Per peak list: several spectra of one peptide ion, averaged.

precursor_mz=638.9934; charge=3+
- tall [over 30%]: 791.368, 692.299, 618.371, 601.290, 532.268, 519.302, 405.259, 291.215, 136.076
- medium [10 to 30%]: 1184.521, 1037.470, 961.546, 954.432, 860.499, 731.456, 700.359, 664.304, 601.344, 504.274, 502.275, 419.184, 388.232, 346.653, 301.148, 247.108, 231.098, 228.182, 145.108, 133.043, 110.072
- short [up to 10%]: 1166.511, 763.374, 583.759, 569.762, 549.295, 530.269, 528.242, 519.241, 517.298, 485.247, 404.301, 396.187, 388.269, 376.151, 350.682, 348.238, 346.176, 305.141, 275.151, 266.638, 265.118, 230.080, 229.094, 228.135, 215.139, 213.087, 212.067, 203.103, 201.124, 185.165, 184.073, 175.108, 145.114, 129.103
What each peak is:
133.043 imm. C(cam)
136.076 imm. Y
145.108 intact tag
203.103 int(TE-CO)
213.087 int(TE-H2O)
228.135 int(NL)
229.094 int(NN)
231.098 int(TE)
247.108 int(YT-H2O)
265.118 int(YT)
291.215 y1
305.141 b1
388.232 y2-NH3
405.259 y2
419.184 b2
502.275 y3-NH3
504.274 a3
519.302 y3
532.268 b3
601.344 y4-NH3
618.371 y4
664.304 a4
692.299 b4
731.456 y5
763.374 a5
791.368 b5
860.499 y6
954.432 b6
961.546 y7
1037.470 b7-H2O
1166.511 b8-H2O
1184.521 b8
Leading candidate: (+144.10)-C(+57.02)NLC(+57.02)VYTEIVNNK(+144.10) (firm)
Modifications: an iTRAQ 4-plex tag on the N-terminus, carbamidomethylation on C1, carbamidomethylation on C4 and an iTRAQ 4-plex tag on K13
Calculated monoisotopic mass: 1913.9583 Da
Backbone bonds with an ion: 12 of 12
Stretches of unproven order: none

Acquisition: The sample originates from Plasmodium falciparum. How were the ions fragmented? By HCD.